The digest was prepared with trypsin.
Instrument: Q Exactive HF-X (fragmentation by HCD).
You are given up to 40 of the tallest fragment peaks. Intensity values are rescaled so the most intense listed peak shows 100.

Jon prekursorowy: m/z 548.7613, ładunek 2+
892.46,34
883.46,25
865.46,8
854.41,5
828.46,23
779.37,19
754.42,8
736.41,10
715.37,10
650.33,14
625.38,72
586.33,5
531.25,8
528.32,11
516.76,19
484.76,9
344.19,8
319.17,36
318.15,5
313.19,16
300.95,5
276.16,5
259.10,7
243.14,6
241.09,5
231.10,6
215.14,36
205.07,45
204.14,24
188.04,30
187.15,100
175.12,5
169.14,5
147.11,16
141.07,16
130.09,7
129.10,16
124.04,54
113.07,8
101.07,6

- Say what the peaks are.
  y1 147.11 | y2 276.16 | y5 650.33 | y6 779.37 | y7 892.46 | b2 205.07 | b3 318.15 | y1-18 129.10 | y1-17 130.09 | y5-64 586.33 | y6-64 715.37 | y7-64 828.46 | b2-64 141.07 | precursor-64^2 516.76

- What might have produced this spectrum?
  GM[Oxidation]LENM[Oxidation]LEK (99%)
Likely also present: TLEEPPANVK, 2+, precursor 549.30. Ions: b2 215.14 | b3 344.19 | y5 528.32 | y6 625.38 | y7 754.42 | y8 883.46